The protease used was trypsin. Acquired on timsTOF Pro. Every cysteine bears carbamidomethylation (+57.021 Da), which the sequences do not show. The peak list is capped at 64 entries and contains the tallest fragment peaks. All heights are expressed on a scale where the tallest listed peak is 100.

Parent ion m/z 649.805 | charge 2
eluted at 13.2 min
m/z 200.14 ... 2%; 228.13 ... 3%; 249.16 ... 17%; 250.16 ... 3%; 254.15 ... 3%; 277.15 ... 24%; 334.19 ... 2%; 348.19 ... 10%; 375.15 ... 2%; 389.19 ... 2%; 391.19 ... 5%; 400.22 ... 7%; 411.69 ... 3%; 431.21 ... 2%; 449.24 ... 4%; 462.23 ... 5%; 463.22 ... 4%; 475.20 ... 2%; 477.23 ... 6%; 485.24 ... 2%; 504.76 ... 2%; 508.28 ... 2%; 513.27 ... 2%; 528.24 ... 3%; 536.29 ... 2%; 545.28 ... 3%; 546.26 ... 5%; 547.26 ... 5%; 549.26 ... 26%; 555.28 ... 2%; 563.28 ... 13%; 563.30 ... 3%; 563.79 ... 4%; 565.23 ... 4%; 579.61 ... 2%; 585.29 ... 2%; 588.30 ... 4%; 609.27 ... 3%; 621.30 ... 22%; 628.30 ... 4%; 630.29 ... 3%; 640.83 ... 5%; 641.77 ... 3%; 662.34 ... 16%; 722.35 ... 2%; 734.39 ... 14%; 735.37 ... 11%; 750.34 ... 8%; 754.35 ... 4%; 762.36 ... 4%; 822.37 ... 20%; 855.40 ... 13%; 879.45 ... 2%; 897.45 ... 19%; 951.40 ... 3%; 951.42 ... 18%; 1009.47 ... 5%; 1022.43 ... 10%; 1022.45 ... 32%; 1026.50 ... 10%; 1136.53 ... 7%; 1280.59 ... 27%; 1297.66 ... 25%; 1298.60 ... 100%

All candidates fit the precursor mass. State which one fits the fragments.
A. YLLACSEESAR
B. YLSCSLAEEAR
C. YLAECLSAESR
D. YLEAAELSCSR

Answer: C (YLAECLSAESR).

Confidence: very strong, 99%
Fragment ions: 249.16 (a2), 277.15 (b2), 348.19 (b3), 375.15 (SAES internal), 391.19 (y3), 411.69 (y7²⁺), 449.24 (a4), 462.23 (y4), 477.23 (b4), 549.26 (y5), 662.34 (y6), 722.35 (a6), 750.34 (b6), 822.37 (y7), 951.42 (y8), 1022.45 (y9), 1298.60 (precursor)